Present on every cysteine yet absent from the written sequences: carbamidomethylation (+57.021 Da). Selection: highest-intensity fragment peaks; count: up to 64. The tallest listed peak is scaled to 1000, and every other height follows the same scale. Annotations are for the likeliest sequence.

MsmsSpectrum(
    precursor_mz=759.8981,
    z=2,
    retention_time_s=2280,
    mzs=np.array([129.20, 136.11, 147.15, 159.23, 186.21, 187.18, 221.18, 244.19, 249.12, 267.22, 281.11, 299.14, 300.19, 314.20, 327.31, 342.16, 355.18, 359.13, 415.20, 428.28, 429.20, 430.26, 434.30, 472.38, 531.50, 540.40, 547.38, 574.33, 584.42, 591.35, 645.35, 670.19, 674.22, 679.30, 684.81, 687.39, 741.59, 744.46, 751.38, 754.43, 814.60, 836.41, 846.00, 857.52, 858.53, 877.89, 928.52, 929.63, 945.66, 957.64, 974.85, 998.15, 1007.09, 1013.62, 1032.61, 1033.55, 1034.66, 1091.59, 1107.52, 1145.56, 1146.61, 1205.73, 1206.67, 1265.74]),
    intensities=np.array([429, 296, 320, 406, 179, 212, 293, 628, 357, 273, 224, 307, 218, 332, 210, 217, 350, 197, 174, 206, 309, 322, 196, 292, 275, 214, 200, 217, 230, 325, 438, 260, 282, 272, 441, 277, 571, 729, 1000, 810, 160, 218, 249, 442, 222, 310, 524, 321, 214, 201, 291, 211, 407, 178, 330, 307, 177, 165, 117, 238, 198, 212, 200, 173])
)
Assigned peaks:
m/z 472.38: y5
m/z 687.39: y7 +SK
m/z 744.46: y8 +G
m/z 857.52: y9 +I
m/z 429.20: y9++
m/z 928.52: y10 +A
m/z 1091.59: y11 +Y
m/z 1205.73: y12 +N
m/z 186.21: b2 +NA
m/z 314.20: b3 +Q
m/z 428.28: b4 +N
m/z 591.35: b5 +Y
m/z 244.19: y3-H2O
m/z 574.33: b5-NH3
m/z 645.35: b6-NH3
m/z 751.38: p-H2O++
m/z 136.11: immonium Y
m/z 858.53: y9 isotope
m/z 929.63: y10 isotope
m/z 1206.67: y12 isotope
Candidate: NAQNYAIGSKPLTAA, probability 99%
Chemical formula: C66H107N19O22
Share of listed intensity explained: 37%
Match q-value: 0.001
Observed mass: 1517.782 Da

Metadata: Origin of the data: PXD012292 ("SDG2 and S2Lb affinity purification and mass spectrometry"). Material from Arabidopsis thaliana was analysed. Recorded for this sample: material: seedlings; time: 10 days old. Protein cleavage by trypsin. The mass spectrometer used for acquisition was Orbitrap Fusion. MS2 resolution: low (0.5 m/z tolerance).